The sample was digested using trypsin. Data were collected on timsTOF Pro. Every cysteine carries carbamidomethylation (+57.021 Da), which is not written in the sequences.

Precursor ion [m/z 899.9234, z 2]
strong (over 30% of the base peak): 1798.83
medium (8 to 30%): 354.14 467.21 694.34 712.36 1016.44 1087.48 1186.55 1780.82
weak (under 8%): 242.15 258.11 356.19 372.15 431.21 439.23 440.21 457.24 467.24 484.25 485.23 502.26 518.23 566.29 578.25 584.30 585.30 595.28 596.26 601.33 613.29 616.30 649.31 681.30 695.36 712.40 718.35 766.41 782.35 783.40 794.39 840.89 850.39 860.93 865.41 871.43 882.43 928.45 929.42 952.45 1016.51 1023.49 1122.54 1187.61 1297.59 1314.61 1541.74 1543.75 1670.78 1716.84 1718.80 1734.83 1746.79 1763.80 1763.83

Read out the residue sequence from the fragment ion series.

The neutral mass is 1797.832 Da for the 2+ precursor at m/z 899.9234.

Here is the y series, read from the C-terminus and starting from water plus a proton (19.018):
y? 431.21: +412.19 = a stretch of undetermined residues
y? 518.23: +87.02 = S
y? 681.30: +163.07 = Y
y? 782.35: +101.05 = T
y? 929.42: +147.07 = F
y? 1016.44: +87.02 = S
y? 1087.48: +71.04 = A
y? 1186.55: +99.07 = V
y? 1314.61: +128.06 = Q
y? 1541.74: +227.13 = a mass that would fit A + R, or L/I + N, or Q + V
MH+ exceeds the last y ion by 257.10, corresponding to a mass that would fit A + W, or C(+57.02) + P, or E + Q

b series from the N-terminal end, starting value H+ (1.007):
b2 258.11: +257.10 = a mass that would fit A + W, or C(+57.02) + P, or E + Q
b3 372.15: +114.04 = N
b4 485.23: +113.08 = L/I
b5 613.29: +128.06 = Q
b6 712.36: +99.07 = V
b7 783.40: +71.04 = A

Partial sequence: <gap 257.10>NLQVASFTYS<gap 412.19>. Any L could be I.

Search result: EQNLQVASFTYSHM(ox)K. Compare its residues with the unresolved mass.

EQ accounts for the 257.10 gap (calc. 257.101).
HM(ox)K accounts for the 412.19 gap (calc. 412.189).
Its calculated mass is 1797.836 Da, and the precursor gives 1797.832.

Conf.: 99%
Fragment annotation: 431.21 (y3 +HM(ox)K); 518.23 (y4 +S); 681.30 (y5 +Y); 782.35 (y6 +T); 929.42 (y7 +F); 1016.44 (y8 +S); 1087.48 (y9 +A); 1186.55 (y10 +V); 1314.61 (y11 +Q); 1541.74 (y13 +NL); 258.11 (b2 +EQ); 372.15 (b3 +N); 485.23 (b4 +L); 613.29 (b5 +Q); 712.36 (b6 +V); 783.40 (b7 +A); 718.35 (y6-CH4SO); 952.45 (y8-CH4SO); 1023.49 (y9-CH4SO); 1297.59 (y11-NH3); 354.14 (b3-H2O); 595.28 (b5-H2O); 596.26 (b5-NH3); 694.34 (b6-H2O); 457.24 (a4); 1798.83 (prec); 356.19 (internal-QNL); 484.25 (internal-QNLQ)